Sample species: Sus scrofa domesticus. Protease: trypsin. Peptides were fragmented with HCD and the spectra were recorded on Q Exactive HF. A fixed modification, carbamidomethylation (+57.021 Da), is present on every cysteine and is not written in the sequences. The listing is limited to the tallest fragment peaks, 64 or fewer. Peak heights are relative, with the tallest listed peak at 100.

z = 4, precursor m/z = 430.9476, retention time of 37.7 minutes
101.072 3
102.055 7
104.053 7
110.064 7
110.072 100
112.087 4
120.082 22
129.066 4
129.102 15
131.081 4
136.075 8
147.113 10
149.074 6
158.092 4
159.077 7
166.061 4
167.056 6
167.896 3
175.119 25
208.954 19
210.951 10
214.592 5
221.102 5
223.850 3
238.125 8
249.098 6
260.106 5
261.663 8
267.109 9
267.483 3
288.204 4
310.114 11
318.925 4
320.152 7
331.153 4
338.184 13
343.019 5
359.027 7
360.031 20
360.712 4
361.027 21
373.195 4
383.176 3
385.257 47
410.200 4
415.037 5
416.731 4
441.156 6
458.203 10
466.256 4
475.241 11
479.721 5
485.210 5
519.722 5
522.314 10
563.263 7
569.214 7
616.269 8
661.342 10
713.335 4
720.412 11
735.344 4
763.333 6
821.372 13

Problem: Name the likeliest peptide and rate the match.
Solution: ADRDASFHCSVHYR (strong)

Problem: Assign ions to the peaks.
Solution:
  175.119 y1
  338.184 y2
  475.241 y3
  238.125 y3(2+)
  661.342 y5
  821.372 y6
  479.721 y7(2+)
  320.152 y7(3+)
  458.203 b4
  616.269 b6
  763.333 b7
  158.092 y1-NH3
  159.077 a2
  735.344 a7
  110.072 immonium H
  112.087 immonium R-NH3
  120.082 immonium F
  136.075 immonium Y

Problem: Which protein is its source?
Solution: Basal cell adhesion molecule (BCAM, I3L9I6), residues 231 to 244 (not unique: other genes encoding it, 4).

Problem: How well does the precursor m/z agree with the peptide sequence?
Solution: That is an error of +4.5 ppm, since the calculated m/z is 430.9457.

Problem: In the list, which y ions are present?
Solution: y1, y2, y3, y5, y6 and y7.